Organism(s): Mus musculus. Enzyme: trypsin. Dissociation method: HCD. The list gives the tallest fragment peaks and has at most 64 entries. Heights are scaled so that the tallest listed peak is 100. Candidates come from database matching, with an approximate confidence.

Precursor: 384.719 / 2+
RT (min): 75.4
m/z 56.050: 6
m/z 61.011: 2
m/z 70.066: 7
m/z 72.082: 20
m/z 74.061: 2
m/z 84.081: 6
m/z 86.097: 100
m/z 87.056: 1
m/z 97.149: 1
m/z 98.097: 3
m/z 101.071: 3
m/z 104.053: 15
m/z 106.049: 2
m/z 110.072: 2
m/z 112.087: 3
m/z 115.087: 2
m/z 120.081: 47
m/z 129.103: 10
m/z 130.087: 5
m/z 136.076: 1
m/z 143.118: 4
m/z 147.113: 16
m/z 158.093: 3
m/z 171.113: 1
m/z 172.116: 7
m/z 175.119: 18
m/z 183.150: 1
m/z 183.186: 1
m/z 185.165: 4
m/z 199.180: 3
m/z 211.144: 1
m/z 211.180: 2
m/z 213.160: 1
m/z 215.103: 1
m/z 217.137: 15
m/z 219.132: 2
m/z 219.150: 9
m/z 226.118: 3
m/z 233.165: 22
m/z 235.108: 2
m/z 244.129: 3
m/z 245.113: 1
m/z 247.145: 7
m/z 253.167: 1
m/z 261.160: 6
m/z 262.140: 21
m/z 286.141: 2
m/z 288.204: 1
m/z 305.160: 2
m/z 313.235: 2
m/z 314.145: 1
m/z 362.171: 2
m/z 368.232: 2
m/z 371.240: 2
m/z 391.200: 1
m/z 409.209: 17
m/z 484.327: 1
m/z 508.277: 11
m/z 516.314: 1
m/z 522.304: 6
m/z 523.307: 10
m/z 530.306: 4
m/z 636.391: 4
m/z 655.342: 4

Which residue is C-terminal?
Lysine, i.e. K.

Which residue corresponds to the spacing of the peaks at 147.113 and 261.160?
The residue mass of asparagine (N) is 114.043, which matches the gap of 114.047.

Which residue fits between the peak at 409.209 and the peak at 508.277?
A residue mass of 99.068, that of valine (V), matches the observed gap of 99.068.

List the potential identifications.
DVPPVNK (probable, 90%)

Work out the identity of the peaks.
72.08	imm(V)
409.21	b4
147.11	y1
508.28	b5
129.10	y1-H2O
70.07	imm(P)
84.08	imm(K-NH3)
261.16	y2
130.09	y1-NH3
244.13	y2-NH3
215.10	b2
391.20	b4-H2O
87.06	imm(N)

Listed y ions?
y1 and y2.

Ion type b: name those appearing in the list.
b2, b4 and b5.